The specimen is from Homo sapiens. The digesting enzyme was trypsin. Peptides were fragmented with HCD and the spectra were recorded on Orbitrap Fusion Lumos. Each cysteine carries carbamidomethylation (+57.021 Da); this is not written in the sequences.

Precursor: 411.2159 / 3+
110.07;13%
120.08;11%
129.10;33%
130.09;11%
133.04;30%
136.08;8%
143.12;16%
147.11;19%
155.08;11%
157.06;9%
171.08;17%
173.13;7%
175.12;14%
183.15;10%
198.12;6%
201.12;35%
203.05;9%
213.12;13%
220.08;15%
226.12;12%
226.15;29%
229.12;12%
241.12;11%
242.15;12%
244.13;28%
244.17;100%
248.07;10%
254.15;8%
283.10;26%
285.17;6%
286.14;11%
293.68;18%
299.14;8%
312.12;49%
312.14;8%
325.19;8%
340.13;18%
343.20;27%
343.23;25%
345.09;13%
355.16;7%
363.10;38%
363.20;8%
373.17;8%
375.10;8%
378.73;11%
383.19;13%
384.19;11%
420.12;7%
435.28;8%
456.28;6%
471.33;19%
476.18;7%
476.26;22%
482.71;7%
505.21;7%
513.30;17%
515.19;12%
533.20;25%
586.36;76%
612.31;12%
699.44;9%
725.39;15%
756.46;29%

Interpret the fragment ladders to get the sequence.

The precursor is at m/z 411.2159, its charge is 3+, and its neutral mass is 1230.626 Da.

y fragments, read from the C-terminus, starting with one water and one proton (19.018):
y1 147.11: +128.09 = K
y2 244.17: +97.06 = P
y3 343.23: +99.06 = V
y4 471.33: +128.10 = K
y5 586.36: +115.03 = D
y6 699.44: +113.08 = L/I
y7 756.46: +57.02 = G
From the final y ion to the full peptide (MH+): 475.17 = a gap (residues unknown)

From the N-terminus, the b series, with one proton (1.007) as its origin:
b2 248.07: +247.06 = perhaps C(+57.02) + S (order unknown)
b3 363.10: +115.03 = D
b4 476.18: +113.08 = L/I
b5 533.20: +57.02 = G

Sequence with mass gaps: <gap 247.06>DLGLDKVPK. Mass does not tell L from I, so L stands for either.

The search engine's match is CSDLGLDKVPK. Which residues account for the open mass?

C(+57.02)S weighs 247.063, for the gap of 247.06.
The whole peptide comes to 1230.628 Da, against 1230.626 measured.

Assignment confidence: 99%
Marked peaks: {"y1-H2O": 129.10, "y1-NH3": 130.09, "a1": 133.04, "y1": 147.11, "internal DL-CO": 201.12, "a2": 220.08, "y2-H2O": 226.15, "internal DL": 229.12, "internal DK": 244.13, "y2": 244.17, "b2": 248.07, "y5-NH3 2+": 285.17, "internal DLG": 286.14, "y5 2+": 293.68, "internal DKV": 343.20, "y3": 343.23, "b3-H2O": 345.09, "b3": 363.10, "internal SDLG": 373.17, "y7 2+": 378.73, "y8 2+": 435.28, "internal LDKV": 456.28, "y4": 471.33, "b4": 476.18, "a5": 505.21, "b5-H2O": 515.19, "b5": 533.20, "y5": 586.36, "y6": 699.44, "y7": 756.46}